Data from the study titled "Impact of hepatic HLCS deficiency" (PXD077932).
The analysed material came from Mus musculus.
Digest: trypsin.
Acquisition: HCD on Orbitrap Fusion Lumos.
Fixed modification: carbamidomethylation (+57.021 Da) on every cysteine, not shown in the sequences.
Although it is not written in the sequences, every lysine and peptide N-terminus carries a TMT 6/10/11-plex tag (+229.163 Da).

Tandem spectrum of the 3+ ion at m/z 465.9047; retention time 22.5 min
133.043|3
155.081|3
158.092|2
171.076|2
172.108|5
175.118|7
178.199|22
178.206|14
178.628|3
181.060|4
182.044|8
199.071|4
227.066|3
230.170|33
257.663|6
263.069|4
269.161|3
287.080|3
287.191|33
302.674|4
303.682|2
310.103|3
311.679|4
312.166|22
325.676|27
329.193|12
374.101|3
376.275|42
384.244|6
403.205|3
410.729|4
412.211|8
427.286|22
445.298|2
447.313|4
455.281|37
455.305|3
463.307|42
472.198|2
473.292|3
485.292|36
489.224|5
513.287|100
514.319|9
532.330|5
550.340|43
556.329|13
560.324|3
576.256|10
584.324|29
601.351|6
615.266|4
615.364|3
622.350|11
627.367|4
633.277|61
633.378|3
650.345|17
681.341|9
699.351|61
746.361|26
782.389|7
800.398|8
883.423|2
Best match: GPEHLGSCPGR 99%
Monoisotopic mass: 1394.6928 Da
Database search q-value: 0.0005
Organism: Mus musculus
Order taken from the database: P9-G10
Fragment annotation: b3 at 513.287; y6 at 633.277; a3 at 485.292; intact tag at 230.170; b1 at 287.191; b4(2+) at 325.676; y7 at 746.361; y3-NH3 at 312.166; b4 at 650.345; y3 at 329.193; a4 at 622.350; y5 at 576.256; y1 at 175.118; b2 at 384.244; y4 at 489.224; b6(2+) at 410.729; y6-H2O at 615.266; internal PG at 155.081; immonium C(cam) at 133.043; y4-NH3 at 472.198; y8 at 883.423; y1-NH3 at 158.092